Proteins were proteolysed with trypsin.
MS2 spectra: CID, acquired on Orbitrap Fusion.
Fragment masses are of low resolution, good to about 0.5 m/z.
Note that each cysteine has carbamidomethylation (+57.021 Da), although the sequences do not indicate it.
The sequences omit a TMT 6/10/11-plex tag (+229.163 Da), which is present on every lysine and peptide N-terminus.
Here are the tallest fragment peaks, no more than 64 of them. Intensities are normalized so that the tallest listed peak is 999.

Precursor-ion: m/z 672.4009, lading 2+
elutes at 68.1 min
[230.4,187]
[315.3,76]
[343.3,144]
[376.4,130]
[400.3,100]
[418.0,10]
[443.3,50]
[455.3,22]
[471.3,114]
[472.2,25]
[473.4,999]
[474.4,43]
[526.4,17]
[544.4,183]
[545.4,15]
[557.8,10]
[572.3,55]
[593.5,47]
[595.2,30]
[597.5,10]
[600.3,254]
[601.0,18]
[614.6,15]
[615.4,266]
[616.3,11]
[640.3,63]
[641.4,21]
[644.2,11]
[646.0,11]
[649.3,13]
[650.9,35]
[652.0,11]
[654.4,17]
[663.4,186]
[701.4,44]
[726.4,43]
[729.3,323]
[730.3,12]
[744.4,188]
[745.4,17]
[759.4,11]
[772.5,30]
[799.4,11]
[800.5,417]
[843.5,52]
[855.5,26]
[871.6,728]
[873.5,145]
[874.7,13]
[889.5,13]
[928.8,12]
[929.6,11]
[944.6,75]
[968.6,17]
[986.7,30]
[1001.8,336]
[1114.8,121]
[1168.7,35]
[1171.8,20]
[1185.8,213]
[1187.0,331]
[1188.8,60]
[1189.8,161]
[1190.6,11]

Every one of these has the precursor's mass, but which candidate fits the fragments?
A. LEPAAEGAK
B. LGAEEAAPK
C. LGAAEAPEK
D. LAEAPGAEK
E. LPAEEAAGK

B.

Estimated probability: 99%
Peak annotations:
m/z 315.3: a1
m/z 343.3: b1
m/z 376.4: y1
m/z 400.3: b2
m/z 443.3: a3
m/z 455.3: y2-H2O
m/z 471.3: b3
m/z 472.2: b3 isotope
m/z 473.4: y2
m/z 474.4: y2 isotope
m/z 544.4: y3
m/z 545.4: y3 isotope
m/z 600.3: b4
m/z 615.4: y4
m/z 616.3: y4 isotope
m/z 663.4: precursor-H2O++
m/z 701.4: a5
m/z 726.4: y5-H2O
m/z 729.3: b5
m/z 730.3: b5 isotope
m/z 744.4: y5
m/z 745.4: y5 isotope
m/z 772.5: a6
m/z 800.5: b6
m/z 843.5: a7
m/z 855.5: y6-H2O
m/z 871.6: b7
m/z 873.5: y6
m/z 944.6: y7
m/z 1001.8: y8